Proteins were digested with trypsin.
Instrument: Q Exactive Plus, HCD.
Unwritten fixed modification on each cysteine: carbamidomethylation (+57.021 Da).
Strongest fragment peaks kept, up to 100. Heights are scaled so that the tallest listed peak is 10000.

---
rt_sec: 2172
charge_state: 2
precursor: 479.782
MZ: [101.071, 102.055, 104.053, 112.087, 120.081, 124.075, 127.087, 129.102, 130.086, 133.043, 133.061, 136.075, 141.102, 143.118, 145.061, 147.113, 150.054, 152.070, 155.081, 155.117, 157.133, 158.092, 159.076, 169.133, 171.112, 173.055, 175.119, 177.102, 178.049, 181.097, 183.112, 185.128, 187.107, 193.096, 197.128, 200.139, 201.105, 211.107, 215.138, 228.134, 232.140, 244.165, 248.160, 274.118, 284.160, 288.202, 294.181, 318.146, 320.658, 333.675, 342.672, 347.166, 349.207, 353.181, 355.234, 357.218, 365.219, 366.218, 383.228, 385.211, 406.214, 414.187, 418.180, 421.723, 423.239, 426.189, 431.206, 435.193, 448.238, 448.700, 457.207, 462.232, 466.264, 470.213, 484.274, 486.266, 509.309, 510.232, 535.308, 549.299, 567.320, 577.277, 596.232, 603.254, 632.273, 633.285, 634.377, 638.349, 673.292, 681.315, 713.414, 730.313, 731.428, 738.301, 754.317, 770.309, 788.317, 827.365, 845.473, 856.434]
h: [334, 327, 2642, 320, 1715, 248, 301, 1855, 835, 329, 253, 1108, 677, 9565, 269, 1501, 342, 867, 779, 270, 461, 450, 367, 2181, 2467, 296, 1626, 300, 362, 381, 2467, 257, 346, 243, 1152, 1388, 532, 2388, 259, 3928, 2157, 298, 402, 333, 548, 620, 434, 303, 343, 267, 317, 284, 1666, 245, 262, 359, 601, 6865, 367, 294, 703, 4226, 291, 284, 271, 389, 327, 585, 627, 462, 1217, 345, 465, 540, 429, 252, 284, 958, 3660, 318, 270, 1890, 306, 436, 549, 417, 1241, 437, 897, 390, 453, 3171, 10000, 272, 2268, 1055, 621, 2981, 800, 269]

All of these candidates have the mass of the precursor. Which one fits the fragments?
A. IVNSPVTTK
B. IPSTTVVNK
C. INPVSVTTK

The peptide is INPVSVTTK (C). b and y ions that find a matching peak: 5 for A, 3 for B and 10 for C.

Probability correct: 0.99
What each peak is: 147.113 is y1, 248.160 is y2, 349.207 is y3, 535.308 is y5, 634.377 is y6, 731.428 is y7, 366.218 is y7++, 845.473 is y8, 423.239 is y8++, 228.134 is b2, 129.102 is y1-H2O, 130.086 is y1-NH3, 713.414 is y7-H2O, 211.107 is b2-NH3, 200.139 is a2, 284.160 is PVS internal, 383.228 is PVSV internal, 484.274 is PVSVT internal
Probably mixed in: MPGYYDGR [z=2] - 175.119 is y1, 232.140 is y2, 347.166 is y3, 510.232 is y4, 673.292 is y5, 730.313 is y6, 827.365 is y7